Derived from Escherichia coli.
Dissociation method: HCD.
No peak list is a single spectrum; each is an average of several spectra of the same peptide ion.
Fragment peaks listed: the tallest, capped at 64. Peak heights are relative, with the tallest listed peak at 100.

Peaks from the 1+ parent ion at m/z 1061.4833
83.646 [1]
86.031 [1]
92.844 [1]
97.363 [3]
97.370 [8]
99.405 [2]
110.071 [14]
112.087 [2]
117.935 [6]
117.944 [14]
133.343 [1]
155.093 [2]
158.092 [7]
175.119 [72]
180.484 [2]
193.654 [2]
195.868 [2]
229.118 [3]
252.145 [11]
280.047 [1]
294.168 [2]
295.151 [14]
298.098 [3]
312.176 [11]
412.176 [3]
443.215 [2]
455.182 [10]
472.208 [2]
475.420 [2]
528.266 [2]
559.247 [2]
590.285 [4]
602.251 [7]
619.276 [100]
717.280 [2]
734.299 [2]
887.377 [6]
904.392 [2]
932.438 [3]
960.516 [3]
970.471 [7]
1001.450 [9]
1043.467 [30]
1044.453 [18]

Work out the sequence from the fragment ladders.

Given a precursor m/z of 1061.4833 and a charge of 1+, the neutral mass equals 1060.476 Da.

y series, read from the C-terminus, beginning at water plus a proton (19.018):
y1 175.119: +156.101 = R
y2 312.176: +137.057 = H
y 472.208: +160.032 = a gap that could be C + G
y 619.276: +147.068 = F
y 734.299: +115.023 = D
y 932.438: +198.139 = perhaps V + V
Mass difference, last y ion to MH+: 129.05 = E

b-ion ladder, read starting at the N-terminus, from a single proton (1.007):
b2 229.118: +228.111 = a gap that could be D + L/I, or E + V, or M + P
b4 443.215: +214.097 = a gap that could be D + V
b5 590.285: +147.070 = F
b 887.377: +297.092 = an unassigned stretch
From the final b ion to the full peptide (MH+, water subtracted): 156.10 = R

Given the precursor mass, the b ion at 229.118 and the y ion at 932.438 break bonds that are 99.07 apart: V
Given the precursor mass, the b ion at 229.118 and the y ion at 734.299 break bonds that are 99.07 apart: V

What the steps support is EVVDF{160.032}HR; they leave the rest open.

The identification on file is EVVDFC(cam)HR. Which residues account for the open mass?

160.032: C(cam), 160.031 by calculation
Total: 1060.476 Da calculated, 1060.476 Da from the precursor.

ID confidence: 99%
Assignments:
110.071  Imm-H
112.087  Imm-R-NH3
175.119  y1
229.118  b2
294.168  y2-H2O
298.098  internal C(cam)H
312.176  y2
443.215  b4
472.208  y3
590.285  b5
602.251  y4-NH3
619.276  y4
717.280  y5-NH3
734.299  y5
887.377  b7
932.438  y7
1043.467  p-H2O
1044.453  p-NH3